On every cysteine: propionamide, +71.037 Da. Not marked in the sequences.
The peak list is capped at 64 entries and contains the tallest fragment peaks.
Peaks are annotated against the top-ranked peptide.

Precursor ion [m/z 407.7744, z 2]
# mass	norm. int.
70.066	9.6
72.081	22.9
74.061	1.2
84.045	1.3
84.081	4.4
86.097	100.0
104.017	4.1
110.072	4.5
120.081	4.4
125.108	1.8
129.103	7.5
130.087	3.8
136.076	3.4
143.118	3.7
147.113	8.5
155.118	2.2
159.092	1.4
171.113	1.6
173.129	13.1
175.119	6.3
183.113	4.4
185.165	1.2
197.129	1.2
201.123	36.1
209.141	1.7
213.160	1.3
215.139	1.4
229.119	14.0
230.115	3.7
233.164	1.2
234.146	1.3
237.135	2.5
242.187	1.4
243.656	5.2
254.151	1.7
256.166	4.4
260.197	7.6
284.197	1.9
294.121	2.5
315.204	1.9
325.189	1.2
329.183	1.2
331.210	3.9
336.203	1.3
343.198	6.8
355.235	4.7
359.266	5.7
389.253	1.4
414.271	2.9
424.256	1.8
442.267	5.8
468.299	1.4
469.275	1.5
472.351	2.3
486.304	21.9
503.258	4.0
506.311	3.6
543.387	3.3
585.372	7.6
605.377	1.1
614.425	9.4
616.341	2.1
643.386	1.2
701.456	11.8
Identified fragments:
- y1+ +K, 147.113
- y2+ +L, 260.197
- y3+ +V, 359.266
- y4+ +I, 472.351
- y5+ +A, 543.387
- y6+ +A, 614.425
- y7+ +S, 701.456
- b2+ +LS, 201.123
- b4+ +AA, 343.198
- y1-H2O+, 129.103
- y1-NH3+, 130.087
- y2-H2O+, 242.187
- b2-H2O+, 183.113
- b3-H2O+, 254.151
- b4-H2O+, 325.189
- a2+, 173.129
- a4+, 315.204
- int. IV-CO, 185.165
- int. IV, 213.160
- int. SAA, 230.115
- int. AAI, 256.166
- int. AIV, 284.197
- int. AAIV, 355.235
- immonium V, 72.081
- immonium K-NH3, 84.081
- immonium L/I, 86.097
Candidates, best first:
* LSAAIVLK, 99%
Molecular formula: C38H71N9O10; Calculated mass: 813.5324 Da; Explained intensity: 66%; Source protein: Nuclear pore complex protein Nup133 (NUP133, Q8WUM0); Residues: 647-654; Species: Homo sapiens; Precursor neutral mass: 813.534 Da; Order taken from the database: none

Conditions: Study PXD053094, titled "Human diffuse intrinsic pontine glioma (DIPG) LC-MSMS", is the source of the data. Material from Homo sapiens was analysed. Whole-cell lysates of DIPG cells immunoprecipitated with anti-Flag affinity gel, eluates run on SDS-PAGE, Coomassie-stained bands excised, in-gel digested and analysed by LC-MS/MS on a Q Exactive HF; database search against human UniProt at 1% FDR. Conditions of this sample: material: anti-Flag immunoprecipitate from whole-cell lysate; extract: Flag affinity pull-down, SDS-PAGE gel bands. Cleaved with trypsin. Run on Q Exactive HF, fragmented with HCD.